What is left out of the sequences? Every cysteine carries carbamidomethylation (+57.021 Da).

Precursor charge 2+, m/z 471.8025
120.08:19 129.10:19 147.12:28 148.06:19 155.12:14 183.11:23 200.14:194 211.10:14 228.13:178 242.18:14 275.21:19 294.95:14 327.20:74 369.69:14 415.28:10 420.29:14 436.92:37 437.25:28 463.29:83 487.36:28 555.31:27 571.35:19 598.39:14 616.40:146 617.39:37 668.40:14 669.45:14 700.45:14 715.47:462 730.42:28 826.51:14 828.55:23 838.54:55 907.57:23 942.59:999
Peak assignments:
y1-H2O	129.10
y1	147.12
a2	200.14
b2	228.13
y2	275.21
b3	327.20
precursor-NH3²⁺	463.29
y4	487.36
b5	555.31
y5-H2O	598.39
y5	616.40
b6	668.40
y6	715.47
y7	828.55
precursor	942.59
Putative peptide: NLVEVIKK (prob. 0.99)
Modifications: none
Elemental formula: C43H79N11O12
Mass error: -0.6 ppm
Intensity explained: 85%
Neutral mass: 941.590 Da
Residues whose order the peaks leave open: none

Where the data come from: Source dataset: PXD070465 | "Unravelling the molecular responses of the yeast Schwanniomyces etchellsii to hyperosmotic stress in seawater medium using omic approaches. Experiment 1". Experimental condition: organism: Schwanniomyces etchellsii; strain: CECT 11406; material: yeast cells. Proteolysis was carried out with trypsin. The experiment used TripleTOF 6600+ as its mass spectrometer.